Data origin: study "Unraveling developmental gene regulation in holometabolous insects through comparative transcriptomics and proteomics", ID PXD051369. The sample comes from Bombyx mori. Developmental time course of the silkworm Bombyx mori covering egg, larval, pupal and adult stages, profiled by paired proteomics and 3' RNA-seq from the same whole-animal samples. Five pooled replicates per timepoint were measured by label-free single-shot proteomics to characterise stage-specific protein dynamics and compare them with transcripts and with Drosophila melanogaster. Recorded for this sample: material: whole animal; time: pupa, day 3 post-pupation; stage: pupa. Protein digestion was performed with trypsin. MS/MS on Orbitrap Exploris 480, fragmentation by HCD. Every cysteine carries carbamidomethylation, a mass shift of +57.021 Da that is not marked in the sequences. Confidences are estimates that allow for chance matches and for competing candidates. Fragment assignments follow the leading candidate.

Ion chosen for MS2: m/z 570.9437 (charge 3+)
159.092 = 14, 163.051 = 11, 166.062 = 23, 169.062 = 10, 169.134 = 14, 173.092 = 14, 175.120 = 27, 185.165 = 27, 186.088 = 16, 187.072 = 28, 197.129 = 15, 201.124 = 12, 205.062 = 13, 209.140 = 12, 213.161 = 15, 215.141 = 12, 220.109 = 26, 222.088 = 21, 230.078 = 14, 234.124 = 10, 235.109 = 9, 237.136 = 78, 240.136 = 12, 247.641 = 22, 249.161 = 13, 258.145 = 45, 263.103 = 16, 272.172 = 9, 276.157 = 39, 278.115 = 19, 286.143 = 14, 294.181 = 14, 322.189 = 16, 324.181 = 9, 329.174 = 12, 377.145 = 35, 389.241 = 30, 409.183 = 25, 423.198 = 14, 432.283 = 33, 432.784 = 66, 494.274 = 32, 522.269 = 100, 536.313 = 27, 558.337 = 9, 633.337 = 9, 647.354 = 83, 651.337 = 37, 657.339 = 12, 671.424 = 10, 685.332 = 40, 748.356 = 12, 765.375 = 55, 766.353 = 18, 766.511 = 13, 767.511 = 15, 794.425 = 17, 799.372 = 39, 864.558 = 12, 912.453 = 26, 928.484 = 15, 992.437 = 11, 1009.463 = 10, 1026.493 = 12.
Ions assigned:
m/z 209.14: a2
m/z 230.08: internal ND
m/z 235.11: internal DF-CO
m/z 237.14: b2
m/z 258.15: y2-H2O
m/z 263.10: internal DF
m/z 276.16: y2
m/z 278.12: internal YN
m/z 286.14: internal N(deam)GI
m/z 377.15: internal FND
m/z 389.24: y3
m/z 409.18: b4
m/z 423.20: internal HN(deam)GI
m/z 494.27: a5
m/z 522.27: b5
m/z 536.31: y4
m/z 633.34: y5-H2O
m/z 651.34: y5
m/z 657.34: a6
m/z 685.33: b6
m/z 748.36: y6-NH3
m/z 765.38: y6
m/z 799.37: b7
m/z 912.45: y7
m/z 1009.46: y8-NH3
m/z 1026.49: y8
Best hit: VHN(deam)GIYNFNDFLEK
Reliability: 95%
Molecular formula: C79H111N19O24 | Precursor mass error: +2.5 ppm | Intensity explained: 51% | Backbone bonds with an ion: 10 of 13 | Organism: Bombyx mori | Measured neutral mass: 1709.809 Da | Residues the ladder does not order: V1-H2, N3-G4, E13-K14